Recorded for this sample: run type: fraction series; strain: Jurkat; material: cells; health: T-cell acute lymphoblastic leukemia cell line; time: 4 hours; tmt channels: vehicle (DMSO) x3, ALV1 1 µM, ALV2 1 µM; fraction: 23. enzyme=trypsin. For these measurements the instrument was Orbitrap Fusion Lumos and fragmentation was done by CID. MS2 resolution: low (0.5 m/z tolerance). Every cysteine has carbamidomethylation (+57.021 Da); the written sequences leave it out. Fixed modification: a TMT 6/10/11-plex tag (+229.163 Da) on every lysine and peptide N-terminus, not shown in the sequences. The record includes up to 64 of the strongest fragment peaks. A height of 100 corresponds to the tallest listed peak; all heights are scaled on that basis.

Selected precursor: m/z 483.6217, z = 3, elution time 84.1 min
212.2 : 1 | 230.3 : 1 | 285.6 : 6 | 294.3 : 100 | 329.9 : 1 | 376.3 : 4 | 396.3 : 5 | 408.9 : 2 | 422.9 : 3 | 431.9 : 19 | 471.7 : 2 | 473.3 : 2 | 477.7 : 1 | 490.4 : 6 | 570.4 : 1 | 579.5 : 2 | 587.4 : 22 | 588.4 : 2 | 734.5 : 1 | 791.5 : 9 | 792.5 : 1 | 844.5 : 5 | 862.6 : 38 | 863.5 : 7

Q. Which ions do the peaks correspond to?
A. {"y3^2": 294.3, "y1": 376.3, "b5^2": 396.3, "b6-18^2": 422.9, "b6^2": 431.9, "y2": 490.4, "y3": 587.4, "y3 iso1": 588.4, "b4": 734.5, "b5": 791.5, "b5 iso1": 792.5, "b6-18": 844.5, "b6": 862.6, "b6 iso1": 863.5}

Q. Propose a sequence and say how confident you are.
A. IYLDGAPNK - near certain